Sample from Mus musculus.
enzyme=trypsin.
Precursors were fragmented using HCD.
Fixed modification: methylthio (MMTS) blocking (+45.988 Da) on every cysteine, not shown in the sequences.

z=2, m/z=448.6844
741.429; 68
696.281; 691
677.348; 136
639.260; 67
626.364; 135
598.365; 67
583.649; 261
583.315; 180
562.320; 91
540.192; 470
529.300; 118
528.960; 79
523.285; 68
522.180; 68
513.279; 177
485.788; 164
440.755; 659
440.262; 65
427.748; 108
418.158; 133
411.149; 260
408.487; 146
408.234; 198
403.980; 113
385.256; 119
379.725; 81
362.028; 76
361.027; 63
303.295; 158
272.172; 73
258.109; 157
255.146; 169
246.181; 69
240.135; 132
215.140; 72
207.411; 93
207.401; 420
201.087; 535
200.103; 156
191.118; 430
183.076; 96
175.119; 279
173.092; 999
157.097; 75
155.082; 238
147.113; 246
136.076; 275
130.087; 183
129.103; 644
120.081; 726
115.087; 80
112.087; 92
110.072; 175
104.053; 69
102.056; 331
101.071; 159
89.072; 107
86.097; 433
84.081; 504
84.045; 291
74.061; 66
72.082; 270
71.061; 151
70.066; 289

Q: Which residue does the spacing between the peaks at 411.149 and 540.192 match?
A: The difference is 129.043, which corresponds to glutamate (E), residue mass 129.043.

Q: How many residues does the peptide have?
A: Residues: 8.

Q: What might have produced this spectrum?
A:
1. AEGVESCR (confident, 99%)

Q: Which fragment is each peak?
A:
175.119 → y1 +R
411.149 → y3 +SC
540.192 → y4 +E
639.260 → y5 +V
696.281 → y6 +G
201.087 → b2 +AE
258.109 → b3 +G
522.180 → y4-H2O
183.076 → b2-H2O
173.092 → a2
72.082 → immonium V
84.045 → immonium E-H2O
102.056 → immonium E
112.087 → immonium R-NH3
Likely interfering peptide: RNLELPR (2+), giving y2 272.172, y3 385.256, b4 513.279, b5 626.364, y6 741.429